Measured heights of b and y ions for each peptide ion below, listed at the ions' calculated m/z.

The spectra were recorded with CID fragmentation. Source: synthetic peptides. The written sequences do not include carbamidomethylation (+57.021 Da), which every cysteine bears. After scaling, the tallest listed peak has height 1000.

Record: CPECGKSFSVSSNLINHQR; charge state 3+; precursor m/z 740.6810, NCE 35
[220.622,5] (y3++)
[258.091,64] (b2)
[303.178,146] (y2)
[334.185,26] (y5++)
[387.133,193] (b3)
[390.727,82] (y6++)
[410.160,29] (b7++)
[440.236,266] (y3)
[491.265,47] (y8++)
[527.210,53] (b9++)
[534.781,186] (y9++)
[547.164,72] (b4)
[554.279,885] (y4)
[584.315,92] (y10++)
[604.185,71] (b5)
[620.260,105] (b11++)
[627.831,50] (y11++)
[663.776,30] (b12++)
[667.363,847] (y5)
[701.365,135] (y12++)
[720.798,160] (b13++)
[732.280,1000] (b6)
[744.881,28] (y13++)
[777.340,220] (b14++)
[780.448,140] (y6)
[819.312,38] (b7)
[833.882,29] (b15++)
[837.440,388] (y15++)
[890.903,45] (b16++)
[894.490,207] (y7)
[917.455,609] (y16++)
[959.433,198] (b17++)
[966.381,48] (b8)
[981.522,220] (y8)
[981.976,220] (y17++)
[1023.462,172] (b18++)
[1030.503,83] (y18++)
[1053.413,83] (b9)
[1068.554,360] (y9)
[1152.481,66] (b10)
[1167.623,46] (y10)
[1239.513,51] (b11)
[1254.655,34] (y11)
[1326.545,25] (b12)
[1401.723,4] (y12)
[1440.588,12] (b13)
[1488.755,15] (y13)
[1553.672,8] (b14)

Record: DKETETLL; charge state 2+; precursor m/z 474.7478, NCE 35
[244.129,52] (b2)
[245.186,126] (y2)
[302.135,3] (b5++)
[346.234,226] (y3)
[352.659,14] (b6++)
[373.172,46] (b3)
[409.201,353] (b7++)
[417.234,27] (y7++)
[576.324,45] (y5)
[603.262,380] (b5)
[704.310,193] (b6)
[705.367,173] (y6)
[817.394,1000] (b7)
[833.461,1] (y7)

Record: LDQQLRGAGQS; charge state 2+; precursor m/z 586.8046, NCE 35
[229.118,28] (b2)
[234.108,21] (y2)
[288.148,1] (y6++)
[291.130,78] (y3)
[344.690,6] (y7++)
[357.177,45] (b3)
[362.167,8] (y4)
[377.714,2] (b6++)
[406.225,5] (b7++)
[408.720,1] (y8++)
[419.188,119] (y5)
[441.743,42] (b8++)
[470.254,88] (b9++)
[472.749,197] (y9++)
[485.235,86] (b4)
[530.263,34] (y10++)
[534.283,1000] (b10++)
[575.290,239] (y6)
[598.320,101] (b5)
[688.374,157] (y7)
[754.421,311] (b6)
[811.442,42] (b7)
[816.432,113] (y8)
[882.479,469] (b8)
[939.501,111] (b9)
[944.491,27] (y9)
[1059.518,11] (y10)
[1067.559,5] (b10)

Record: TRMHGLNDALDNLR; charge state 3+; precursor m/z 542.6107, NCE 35
[175.119,18] (y1)
[195.102,4] (b3++)
[258.156,31] (b2)
[259.140,4] (y4++)
[263.631,53] (b4++)
[288.203,38] (y2)
[292.142,156] (b5++)
[315.682,16] (y5++)
[348.684,274] (b6++)
[351.201,8] (y6++)
[389.197,35] (b3)
[402.246,222] (y3)
[405.706,388] (b7++)
[408.714,7] (y7++)
[463.219,909] (b8++)
[465.736,32] (y8++)
[498.738,1000] (b9++)
[517.273,665] (y4)
[522.278,41] (y9++)
[526.255,274] (b4)
[550.788,9] (y10++)
[555.280,86] (b10++)
[583.277,176] (b5)
[612.793,216] (b11++)
[619.318,31] (y11++)
[630.357,755] (y5)
[669.815,70] (b12++)
[684.838,27] (y12++)
[696.361,119] (b6)
[701.394,441] (y6)
[726.357,44] (b13++)
[810.404,22] (b7)
[816.421,241] (y7)
[925.431,17] (b8)
[930.464,239] (y8)
[996.468,23] (b9)
[1043.548,12] (y9)
[1100.569,21] (y10)
[1109.552,1] (b10)
[1338.622,1] (b12)